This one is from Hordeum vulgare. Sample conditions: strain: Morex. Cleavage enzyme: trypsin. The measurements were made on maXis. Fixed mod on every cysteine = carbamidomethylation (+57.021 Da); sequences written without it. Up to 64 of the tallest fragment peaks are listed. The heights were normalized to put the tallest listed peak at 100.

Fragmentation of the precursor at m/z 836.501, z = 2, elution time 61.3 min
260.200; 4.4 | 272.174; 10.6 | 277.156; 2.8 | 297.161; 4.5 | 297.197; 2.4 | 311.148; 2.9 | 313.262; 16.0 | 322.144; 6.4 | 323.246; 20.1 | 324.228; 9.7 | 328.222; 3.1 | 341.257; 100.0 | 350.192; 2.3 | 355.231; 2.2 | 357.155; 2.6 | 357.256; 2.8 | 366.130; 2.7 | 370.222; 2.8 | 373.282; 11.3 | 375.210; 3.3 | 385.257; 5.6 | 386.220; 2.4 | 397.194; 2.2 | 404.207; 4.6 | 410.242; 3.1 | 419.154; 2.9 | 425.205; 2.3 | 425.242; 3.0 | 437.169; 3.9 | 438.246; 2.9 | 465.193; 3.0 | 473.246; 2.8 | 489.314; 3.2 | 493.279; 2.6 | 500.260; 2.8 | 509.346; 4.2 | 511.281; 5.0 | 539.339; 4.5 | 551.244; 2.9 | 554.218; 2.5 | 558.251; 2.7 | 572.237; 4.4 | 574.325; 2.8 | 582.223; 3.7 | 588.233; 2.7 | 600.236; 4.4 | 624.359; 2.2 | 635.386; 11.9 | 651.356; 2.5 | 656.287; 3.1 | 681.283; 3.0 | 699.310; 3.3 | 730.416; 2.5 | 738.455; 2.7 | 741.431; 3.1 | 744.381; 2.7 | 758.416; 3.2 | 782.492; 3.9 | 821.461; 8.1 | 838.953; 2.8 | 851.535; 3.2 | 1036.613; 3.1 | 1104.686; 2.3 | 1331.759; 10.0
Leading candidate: KVIPAQTLWFDILK
Est. probability: 0.99
Modified residues: none
Theoretical neutral mass: 1670.9760 Da
Explained intensity: 55%
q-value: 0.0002
Measured neutral mass: 1670.987 Da
Stretches of unproven order: K1-I3, P4-A5, Q6-T7, F10-D11, L13-K14
Fragment matches:
260.200; 4.4 <y2> | 272.174; 10.6 <n/a> | 277.156; 2.8 <n/a> | 297.161; 4.5 <n/a> | 297.197; 2.4 <n/a> | 311.148; 2.9 <n/a> | 313.262; 16.0 <a3> | 322.144; 6.4 <n/a> | 323.246; 20.1 <b3-18> | 324.228; 9.7 <b3-17> | 328.222; 3.1 <n/a> | 341.257; 100.0 <b3> | 350.192; 2.3 <n/a> | 355.231; 2.2 <n/a> | 357.155; 2.6 <n/a> | 357.256; 2.8 <n/a> | 366.130; 2.7 <n/a> | 370.222; 2.8 <n/a> | 373.282; 11.3 <y3> | 375.210; 3.3 <n/a> | 385.257; 5.6 <n/a> | 386.220; 2.4 <n/a> | 397.194; 2.2 <n/a> | 404.207; 4.6 <n/a> | 410.242; 3.1 <int(IPAQ)> | 419.154; 2.9 <n/a> | 425.205; 2.3 <n/a> | 425.242; 3.0 <n/a> | 437.169; 3.9 <n/a> | 438.246; 2.9 <n/a> | 465.193; 3.0 <n/a> | 473.246; 2.8 <n/a> | 489.314; 3.2 <n/a> | 493.279; 2.6 <n/a> | 500.260; 2.8 <n/a> | 509.346; 4.2 <b5> | 511.281; 5.0 <n/a> | 539.339; 4.5 <n/a> | 551.244; 2.9 <n/a> | 554.218; 2.5 <n/a> | 558.251; 2.7 <n/a> | 572.237; 4.4 <n/a> | 574.325; 2.8 <n/a> | 582.223; 3.7 <n/a> | 588.233; 2.7 <n/a> | 600.236; 4.4 <n/a> | 624.359; 2.2 <n/a> | 635.386; 11.9 <y5> | 651.356; 2.5 <n/a> | 656.287; 3.1 <n/a> | 681.283; 3.0 <n/a> | 699.310; 3.3 <n/a> | 730.416; 2.5 <n/a> | 738.455; 2.7 <b7> | 741.431; 3.1 <n/a> | 744.381; 2.7 <n/a> | 758.416; 3.2 <n/a> | 782.492; 3.9 <n/a> | 821.461; 8.1 <y6> | 838.953; 2.8 <n/a> | 851.535; 3.2 <b8> | 1036.613; 3.1 <n/a> | 1104.686; 2.3 <n/a> | 1331.759; 10.0 <y11>